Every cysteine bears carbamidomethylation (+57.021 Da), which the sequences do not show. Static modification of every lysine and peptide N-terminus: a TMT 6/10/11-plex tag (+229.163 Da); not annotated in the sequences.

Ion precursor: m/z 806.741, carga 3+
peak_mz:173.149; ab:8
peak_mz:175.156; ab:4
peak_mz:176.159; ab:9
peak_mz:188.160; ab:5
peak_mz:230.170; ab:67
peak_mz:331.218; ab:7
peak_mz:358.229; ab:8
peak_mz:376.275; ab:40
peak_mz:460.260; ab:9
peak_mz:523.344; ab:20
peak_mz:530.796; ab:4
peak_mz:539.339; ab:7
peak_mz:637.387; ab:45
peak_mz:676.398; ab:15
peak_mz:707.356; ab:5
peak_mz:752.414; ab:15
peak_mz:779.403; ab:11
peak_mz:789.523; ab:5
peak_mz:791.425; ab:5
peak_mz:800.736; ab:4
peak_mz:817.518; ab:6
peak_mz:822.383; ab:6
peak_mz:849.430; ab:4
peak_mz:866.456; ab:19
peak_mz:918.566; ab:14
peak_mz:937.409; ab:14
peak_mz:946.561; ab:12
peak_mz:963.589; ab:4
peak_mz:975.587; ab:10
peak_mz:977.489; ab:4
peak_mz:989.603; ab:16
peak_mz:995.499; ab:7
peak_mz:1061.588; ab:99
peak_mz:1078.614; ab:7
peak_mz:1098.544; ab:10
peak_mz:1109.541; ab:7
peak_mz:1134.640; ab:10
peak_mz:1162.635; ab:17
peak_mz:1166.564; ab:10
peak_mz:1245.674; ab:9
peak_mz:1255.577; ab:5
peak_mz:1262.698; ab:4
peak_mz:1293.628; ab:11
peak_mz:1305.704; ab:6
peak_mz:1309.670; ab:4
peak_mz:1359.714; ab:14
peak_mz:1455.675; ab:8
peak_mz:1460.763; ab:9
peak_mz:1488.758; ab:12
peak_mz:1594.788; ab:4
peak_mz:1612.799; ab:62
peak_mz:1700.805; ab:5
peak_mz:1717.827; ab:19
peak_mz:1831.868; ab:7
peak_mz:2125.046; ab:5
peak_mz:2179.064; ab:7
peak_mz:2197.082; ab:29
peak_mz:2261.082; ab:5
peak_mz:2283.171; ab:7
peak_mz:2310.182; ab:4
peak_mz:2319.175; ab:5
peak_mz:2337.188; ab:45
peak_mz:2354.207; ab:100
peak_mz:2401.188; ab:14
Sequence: TEKEDTM(+15.99)NENDNFK
Assignment confidence: near certain
PTMs: oxidation on M7
Formula: C93[13C]12H167N22[15N]3O37S
Bond coverage: 13 of 13
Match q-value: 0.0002
Organism: Staphylococcus aureus
Observed mass: 2417.201 Da
Order not fixed by the main ion series: none
Peak annotations:
peak_mz:173.149; ab:8; assignment:?
peak_mz:175.156; ab:4; assignment:?
peak_mz:176.159; ab:9; assignment:?
peak_mz:188.160; ab:5; assignment:?
peak_mz:230.170; ab:67; assignment:whole tag
peak_mz:331.218; ab:7; assignment:b1
peak_mz:358.229; ab:8; assignment:?
peak_mz:376.275; ab:40; assignment:y1
peak_mz:460.260; ab:9; assignment:b2
peak_mz:523.344; ab:20; assignment:y2
peak_mz:530.796; ab:4; assignment:?
peak_mz:539.339; ab:7; assignment:?
peak_mz:637.387; ab:45; assignment:y3
peak_mz:676.398; ab:15; assignment:?
peak_mz:707.356; ab:5; assignment:?
peak_mz:752.414; ab:15; assignment:y4
peak_mz:779.403; ab:11; assignment:?
peak_mz:789.523; ab:5; assignment:a3
peak_mz:791.425; ab:5; assignment:?
peak_mz:800.736; ab:4; assignment:precursor-18^3
peak_mz:817.518; ab:6; assignment:b3
peak_mz:822.383; ab:6; assignment:?
peak_mz:849.430; ab:4; assignment:y5-17
peak_mz:866.456; ab:19; assignment:y5
peak_mz:918.566; ab:14; assignment:a4
peak_mz:937.409; ab:14; assignment:?
peak_mz:946.561; ab:12; assignment:b4
peak_mz:963.589; ab:4; assignment:?
peak_mz:975.587; ab:10; assignment:?
peak_mz:977.489; ab:4; assignment:y6-18
peak_mz:989.603; ab:16; assignment:?
peak_mz:995.499; ab:7; assignment:y6
peak_mz:1061.588; ab:99; assignment:b5
peak_mz:1078.614; ab:7; assignment:?
peak_mz:1098.544; ab:10; assignment:?
peak_mz:1109.541; ab:7; assignment:y7
peak_mz:1134.640; ab:10; assignment:a6
peak_mz:1162.635; ab:17; assignment:b6
peak_mz:1166.564; ab:10; assignment:?
peak_mz:1245.674; ab:9; assignment:b7-64
peak_mz:1255.577; ab:5; assignment:?
peak_mz:1262.698; ab:4; assignment:?
peak_mz:1293.628; ab:11; assignment:y9-64
peak_mz:1305.704; ab:6; assignment:?
peak_mz:1309.670; ab:4; assignment:b7
peak_mz:1359.714; ab:14; assignment:b8-64
peak_mz:1455.675; ab:8; assignment:?
peak_mz:1460.763; ab:9; assignment:?
peak_mz:1488.758; ab:12; assignment:b9-64
peak_mz:1594.788; ab:4; assignment:?
peak_mz:1612.799; ab:62; assignment:?
peak_mz:1700.805; ab:5; assignment:?
peak_mz:1717.827; ab:19; assignment:b11-64
peak_mz:1831.868; ab:7; assignment:b12-64
peak_mz:2125.046; ab:5; assignment:?
peak_mz:2179.064; ab:7; assignment:?
peak_mz:2197.082; ab:29; assignment:?
peak_mz:2261.082; ab:5; assignment:?
peak_mz:2283.171; ab:7; assignment:?
peak_mz:2310.182; ab:4; assignment:?
peak_mz:2319.175; ab:5; assignment:?
peak_mz:2337.188; ab:45; assignment:?
peak_mz:2354.207; ab:100; assignment:?
peak_mz:2401.188; ab:14; assignment:?

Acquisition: Sampled organism(s): Staphylococcus aureus. The sample: tmt mix: ticagrelor doses and temperatures (2D thermal proteome profiling). Protease for the digest: trypsin. Mass spectrometer: Q Exactive.